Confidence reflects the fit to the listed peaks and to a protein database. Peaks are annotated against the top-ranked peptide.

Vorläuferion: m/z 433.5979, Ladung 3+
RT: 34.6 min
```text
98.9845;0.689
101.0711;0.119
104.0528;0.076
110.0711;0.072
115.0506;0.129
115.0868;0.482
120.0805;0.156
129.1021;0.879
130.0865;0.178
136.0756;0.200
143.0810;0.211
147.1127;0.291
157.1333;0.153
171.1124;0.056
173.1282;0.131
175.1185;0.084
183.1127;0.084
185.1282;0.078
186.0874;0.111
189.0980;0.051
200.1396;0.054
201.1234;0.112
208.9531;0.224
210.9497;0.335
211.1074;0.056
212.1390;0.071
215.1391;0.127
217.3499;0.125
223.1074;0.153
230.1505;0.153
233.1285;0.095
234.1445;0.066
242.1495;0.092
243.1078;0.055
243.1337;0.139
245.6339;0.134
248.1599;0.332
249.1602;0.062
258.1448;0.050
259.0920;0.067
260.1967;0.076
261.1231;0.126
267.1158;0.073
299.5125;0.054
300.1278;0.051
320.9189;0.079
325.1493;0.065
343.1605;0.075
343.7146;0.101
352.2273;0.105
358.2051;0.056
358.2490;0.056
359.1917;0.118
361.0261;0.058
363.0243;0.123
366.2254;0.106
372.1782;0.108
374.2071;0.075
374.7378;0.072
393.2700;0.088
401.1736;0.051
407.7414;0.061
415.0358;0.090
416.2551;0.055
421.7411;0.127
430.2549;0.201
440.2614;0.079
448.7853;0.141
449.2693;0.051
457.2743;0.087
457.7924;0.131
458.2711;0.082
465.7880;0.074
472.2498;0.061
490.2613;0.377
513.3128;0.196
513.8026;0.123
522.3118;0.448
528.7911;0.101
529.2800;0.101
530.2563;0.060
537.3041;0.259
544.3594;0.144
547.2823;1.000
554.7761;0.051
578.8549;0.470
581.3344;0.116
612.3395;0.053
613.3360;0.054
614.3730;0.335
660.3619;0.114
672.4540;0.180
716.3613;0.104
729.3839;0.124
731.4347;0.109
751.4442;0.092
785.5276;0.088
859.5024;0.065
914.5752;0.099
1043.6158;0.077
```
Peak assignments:
147.11 → y1 +K
260.20 → y2 +L
544.36 → y4 +QR
672.45 → y5 +K
785.53 → y6 +I
393.27 → y6^2
914.58 → y7 +E
457.79 → y7^2
1043.62 → y8 +E
522.31 → y8^2
578.85 → y9^2 +I
614.37 → y10^2 +A
143.08 → b2 +AA
129.10 → y1-H2O
130.09 → y1-NH3
200.14 → y3-NH3^2
448.79 → y7-H2O^2
513.31 → y8-H2O^2
513.80 → y8-NH3^2
115.09 → a2
372.18 → internal-IEE
101.07 → immonium Q
Candidate: AAIEEIKQRLK
Conf.: 99%
Mods: none
Precursor error: +0.1 ppm
Bonds covered: 9 of 10
Protein match: Nucleolar protein 12 (Nol12, Q8BG17)
Position in protein: 45-55
Observed mass: 1297.772 Da
Order not fixed by the main ion series: Q8-R9
Probably co-isolated: KTKPYIQVDIGGGQTK, 4+, precursor 434.00. Ions: b2 230.15, y2 248.16, y5 490.26, y6 547.28, y7 660.36, b7 859.50

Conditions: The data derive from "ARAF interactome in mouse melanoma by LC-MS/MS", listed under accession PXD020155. The sample comes from Mus musculus. The digesting enzyme was trypsin. Instrument: Q Exactive HF-X (fragmentation by HCD).